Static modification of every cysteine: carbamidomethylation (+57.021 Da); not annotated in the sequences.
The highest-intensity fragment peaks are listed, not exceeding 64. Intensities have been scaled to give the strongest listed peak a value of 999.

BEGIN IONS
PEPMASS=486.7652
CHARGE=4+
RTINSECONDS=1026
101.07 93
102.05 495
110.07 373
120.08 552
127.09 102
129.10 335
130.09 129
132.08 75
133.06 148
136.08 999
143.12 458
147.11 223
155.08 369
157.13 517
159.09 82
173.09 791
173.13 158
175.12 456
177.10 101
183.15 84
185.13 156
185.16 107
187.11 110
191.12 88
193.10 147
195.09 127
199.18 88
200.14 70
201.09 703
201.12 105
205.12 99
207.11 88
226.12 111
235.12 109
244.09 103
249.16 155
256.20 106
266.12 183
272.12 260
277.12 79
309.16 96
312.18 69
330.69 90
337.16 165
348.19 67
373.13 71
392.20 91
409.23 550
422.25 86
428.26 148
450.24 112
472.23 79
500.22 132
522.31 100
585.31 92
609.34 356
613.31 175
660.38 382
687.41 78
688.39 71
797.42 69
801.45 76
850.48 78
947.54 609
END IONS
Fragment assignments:
102.05 imm. E
110.07 imm. H
127.09 int(PG-CO)
136.08 imm. Y
155.08 int(PG)
157.13 int(AL-CO)
173.09 a2
173.13 int(IS-CO)
175.12 y1
185.13 int(AL)
195.09 int(GH)
201.09 b2
201.12 int(IS)
205.12 y3^2
226.12 int(PGA)
235.12 int(PH)
266.12 int(AGH)
272.12 b3
312.18 y2
337.16 int(AAGH)
348.19 int(ALY)
392.20 y3-NH3
409.23 y3
522.31 y4
609.34 y5
850.48 y8
947.54 y9
Hits:
1. AEALYAAGHIPGAISLPHR, 0.50
2. AEALYAAGHIPGALSLPHR, 0.50
These differ only by I and L, which have the same mass.

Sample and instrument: Protease used: trypsin. Data were collected with HCD fragmentation on Q Exactive HF.